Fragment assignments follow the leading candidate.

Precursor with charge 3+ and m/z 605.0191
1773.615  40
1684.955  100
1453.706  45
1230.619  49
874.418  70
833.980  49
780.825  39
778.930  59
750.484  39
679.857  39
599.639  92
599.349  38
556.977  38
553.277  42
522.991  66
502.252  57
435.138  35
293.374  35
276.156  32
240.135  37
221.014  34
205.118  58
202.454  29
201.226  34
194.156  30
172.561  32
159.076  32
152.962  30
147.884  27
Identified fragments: y2 = 276.156 | y4 = 502.252 | y7 = 874.418 | y10 = 1230.619 | y11++ = 679.857 | y13++ = 778.930 | y14 = 1684.955 | b14++ = 833.980 | prec-NH3+++ = 599.349
Rank 1: KKVVKVEKDEKPEEK, confident
Calculated monoisotopic mass: 1812.0357 Da
Intensity explained: 38%
Backbone bonds with an ion: 8 of 14
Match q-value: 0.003
From protein: RRM domain-containing protein (rbm-28, O62325)
Location: 190-204
Organism: Caenorhabditis elegans
Peptide ends: one end was not made by the enzyme
Order not shown by the fragments: V6-K8, D9-K11, P12-E13

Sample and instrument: The sample is from Caenorhabditis elegans. Recorded for this sample: strain: syp-4::ha(ie29); gfp::cosa-1(meIs8); genotype: HA-tagged SYP-4, GFP-tagged COSA-1; material: meiotic nuclei from germline; time: young adult (48 hours after L1); medium: peptone-enriched nematode growth medium with E. coli OP50; treatment: bait: anti-HA antibody (SYP-4::HA); extract: anti-HA immunoprecipitation, in-gel digestion. Proteins were cut into peptides with chymotrypsin.